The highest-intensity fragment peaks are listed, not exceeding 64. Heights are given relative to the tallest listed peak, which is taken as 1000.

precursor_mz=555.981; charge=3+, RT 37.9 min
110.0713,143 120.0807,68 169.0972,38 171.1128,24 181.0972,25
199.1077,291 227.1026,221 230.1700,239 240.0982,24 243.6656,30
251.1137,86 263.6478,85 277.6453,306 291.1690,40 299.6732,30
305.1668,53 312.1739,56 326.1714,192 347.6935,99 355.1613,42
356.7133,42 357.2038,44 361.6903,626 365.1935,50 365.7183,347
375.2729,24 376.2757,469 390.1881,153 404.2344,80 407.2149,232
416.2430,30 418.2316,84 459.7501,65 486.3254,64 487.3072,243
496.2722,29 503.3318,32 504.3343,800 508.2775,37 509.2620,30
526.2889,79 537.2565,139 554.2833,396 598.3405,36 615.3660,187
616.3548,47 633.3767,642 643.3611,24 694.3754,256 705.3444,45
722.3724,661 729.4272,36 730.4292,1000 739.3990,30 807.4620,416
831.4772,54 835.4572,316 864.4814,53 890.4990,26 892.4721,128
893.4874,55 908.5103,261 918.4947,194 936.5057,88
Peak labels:
y(1)+ +K(+229.16) 376.2757
y(2)+ +Q 504.3343
y(3)+ +E 633.3767
y(4)+ +P 730.4292
y(4)++ 365.7183
y(5)+ +T 831.4772
y(5)++ 416.2430
b(2)+ +(+42.01)-AH 251.1137
b(3)+ +R 407.2149
b(4)+ +F 554.2833
b(4)++ 277.6453
b(5)++ +P 326.1714
b(6)+ +A 722.3724
b(6)++ 361.6903
b(7)+ +L 835.4572
b(7)++ 418.2316
b(8)+ +T 936.5057
y(2)-H2O+ 486.3254
y(2)-NH3+ 487.3072
y(3)-H2O+ 615.3660
y(3)-NH3+ 616.3548
y(4)-H2O++ 356.7133
y(4)-NH3++ 357.2038
b(3)-NH3+ 390.1881
b(4)-NH3+ 537.2565
b(6)-NH3+ 705.3444
b(8)-H2O+ 918.4947
b(8)-H2O++ 459.7501
b(9)-H2O++ 508.2775
a(4)+ 526.2889
a(6)+ 694.3754
a(7)+ 807.4620
a(8)+ 908.5103
int(PA) 169.0972
int(TP-CO) 171.1128
int(TP-H2O) 181.0972
int(TP) 199.1077
int(PE) 227.1026
int(PEQ) 355.1613
H immonium 110.0713
F immonium 120.0807
intact tag 230.1700
ID: (+42.01)-AHRFPALTPEQK(+229.16)
Chance of being right: 99%
Molecular formula: C73[13C]4H121N20[15N]O20 | Calculated monoisotopic mass: 1664.9201 Da | Backbone bonds with an ion: 10 of 11 | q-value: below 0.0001 | From protein: Fructose-bisphosphate aldolase B (Aldob, Q91Y97) | Location: 2-13 | Taxon: Mus musculus | Order taken from the database: A1-H2

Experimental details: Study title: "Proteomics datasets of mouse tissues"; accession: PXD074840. Sample species: Mus musculus. Recorded for this sample: strain: C57BL/6N; sex: male and female mixed in TMT set. The digestion used trypsin. MS/MS on Orbitrap Exploris 240, fragmentation by HCD.